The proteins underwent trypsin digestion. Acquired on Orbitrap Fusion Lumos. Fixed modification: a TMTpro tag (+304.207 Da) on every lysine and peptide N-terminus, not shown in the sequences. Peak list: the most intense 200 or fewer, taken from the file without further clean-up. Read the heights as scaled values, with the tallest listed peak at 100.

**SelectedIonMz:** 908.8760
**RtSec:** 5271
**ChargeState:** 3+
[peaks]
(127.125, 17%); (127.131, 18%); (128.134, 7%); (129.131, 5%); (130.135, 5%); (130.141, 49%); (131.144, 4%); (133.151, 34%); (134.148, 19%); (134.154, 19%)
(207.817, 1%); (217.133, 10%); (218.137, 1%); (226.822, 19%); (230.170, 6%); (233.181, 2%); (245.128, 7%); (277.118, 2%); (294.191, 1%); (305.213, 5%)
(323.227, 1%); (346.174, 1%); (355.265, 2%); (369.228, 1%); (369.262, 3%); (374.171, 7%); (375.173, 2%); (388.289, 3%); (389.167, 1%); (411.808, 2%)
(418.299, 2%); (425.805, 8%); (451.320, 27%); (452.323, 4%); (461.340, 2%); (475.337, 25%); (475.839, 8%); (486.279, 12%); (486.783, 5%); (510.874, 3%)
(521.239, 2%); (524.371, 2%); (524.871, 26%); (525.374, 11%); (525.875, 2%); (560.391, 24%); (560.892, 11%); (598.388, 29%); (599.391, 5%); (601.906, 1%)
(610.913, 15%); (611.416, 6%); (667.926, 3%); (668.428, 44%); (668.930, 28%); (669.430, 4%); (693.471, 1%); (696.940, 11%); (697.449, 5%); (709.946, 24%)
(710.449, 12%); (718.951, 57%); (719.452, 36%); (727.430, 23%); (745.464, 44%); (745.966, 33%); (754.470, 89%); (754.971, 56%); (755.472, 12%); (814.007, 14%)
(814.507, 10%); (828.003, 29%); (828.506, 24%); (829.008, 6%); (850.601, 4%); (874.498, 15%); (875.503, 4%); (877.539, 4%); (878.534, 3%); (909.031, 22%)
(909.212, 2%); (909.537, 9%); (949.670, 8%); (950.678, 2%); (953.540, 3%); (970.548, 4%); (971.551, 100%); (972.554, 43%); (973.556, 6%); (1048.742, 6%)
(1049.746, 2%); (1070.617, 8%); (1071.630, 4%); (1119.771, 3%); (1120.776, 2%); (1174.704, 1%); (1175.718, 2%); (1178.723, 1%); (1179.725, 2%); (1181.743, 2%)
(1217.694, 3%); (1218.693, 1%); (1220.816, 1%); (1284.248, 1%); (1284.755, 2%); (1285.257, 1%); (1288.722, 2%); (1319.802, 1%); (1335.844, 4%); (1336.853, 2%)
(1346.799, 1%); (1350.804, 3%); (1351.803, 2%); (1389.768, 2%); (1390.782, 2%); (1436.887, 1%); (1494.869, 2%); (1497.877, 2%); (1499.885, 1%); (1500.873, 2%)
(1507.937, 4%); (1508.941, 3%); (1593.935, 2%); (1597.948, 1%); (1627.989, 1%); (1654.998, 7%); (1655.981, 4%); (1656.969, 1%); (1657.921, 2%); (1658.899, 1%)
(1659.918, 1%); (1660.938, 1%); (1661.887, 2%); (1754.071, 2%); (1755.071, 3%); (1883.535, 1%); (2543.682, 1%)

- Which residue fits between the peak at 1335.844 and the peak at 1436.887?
  Taking the difference yields 101.043, in agreement with threonine (T), residue mass 101.048.

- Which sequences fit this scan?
  KLVVATDTAFVPFEFK (very strong, 99%)

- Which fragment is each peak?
  451.320 (y1) | 598.388 (y2) | 727.430 (y3) | 874.498 (y4) | 971.551 (y5) | 486.279 (y5^2) | 1070.617 (y6) | 1217.694 (y7) | 1288.722 (y8) | 1389.768 (y9) | 369.262 (b1^2) | 850.601 (b2) | 425.805 (b2^2) | 949.670 (b3) | 475.337 (b3^2) | 1048.742 (b4) | 524.871 (b4^2) | 1119.771 (b5) | 560.391 (b5^2) | 1220.816 (b6) | 610.913 (b6^2) | 1335.844 (b7) | 668.428 (b7^2) | 1436.887 (b8) | 718.951 (b8^2) | 1507.937 (b9) | 754.470 (b9^2) | 1654.998 (b10) | 828.003 (b10^2) | 1754.071 (b11) | 877.539 (b11^2) | 953.540 (y5-H2O) | 601.906 (b6-H2O^2) | 709.946 (b8-H2O^2) | 745.464 (b9-H2O^2) | 217.133 (int(PF-CO)) | 245.128 (int(PF)) | 277.118 (int(FE)) | 374.171 (int(PFE)) | 389.167 (int(ATDT)) | 521.239 (int(PFEF)) | 305.213 (tag ion) | 127.125 (tag reporter) | 127.131 (tag reporter) | 128.134 (tag reporter) | 129.131 (tag reporter) | 130.135 (tag reporter) | 130.141 (tag reporter) | 131.144 (tag reporter) | 133.151 (tag reporter) | 134.148 (tag reporter) | 134.154 (tag reporter) | 218.137 (int(PF-CO) 13C) | 375.173 (int(PFE) 13C) | 452.323 (y1 13C) | 475.839 (b3^2 13C) | 486.783 (y5^2 13C) | 525.374 (b4^2 13C) | 525.875 (b4^2 13C2) | 560.892 (b5^2 13C) | 599.391 (y2 13C) | 611.416 (b6^2 13C) | 668.930 (b7^2 13C) | 669.430 (b7^2 13C2) | 710.449 (b8-H2O^2 13C) | 719.452 (b8^2 13C) | 745.966 (b9-H2O^2 13C) | 754.971 (b9^2 13C) | 755.472 (b9^2 13C2) | 828.506 (b10^2 13C) | 829.008 (b10^2 13C2) | 875.503 (y4 13C) | 950.678 (b3 13C) | 972.554 (y5 13C) | 973.556 (y5 13C2) | 1049.746 (b4 13C) | 1071.630 (y6 13C) | 1120.776 (b5 13C) | 1218.693 (y7 13C) | 1336.853 (b7 13C) | 1390.782 (y9 13C) | 1508.941 (b9 13C) | 1755.071 (b11 13C)

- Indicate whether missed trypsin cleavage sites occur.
  Yes, 1: after K1.

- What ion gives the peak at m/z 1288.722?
  m/z 1288.722 is assigned as y8, that is, the last 8 residues (AFVPFEFK), charge 1+.

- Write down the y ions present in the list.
  y1, y2, y3, y4, y5, y6, y7, y8 and y9.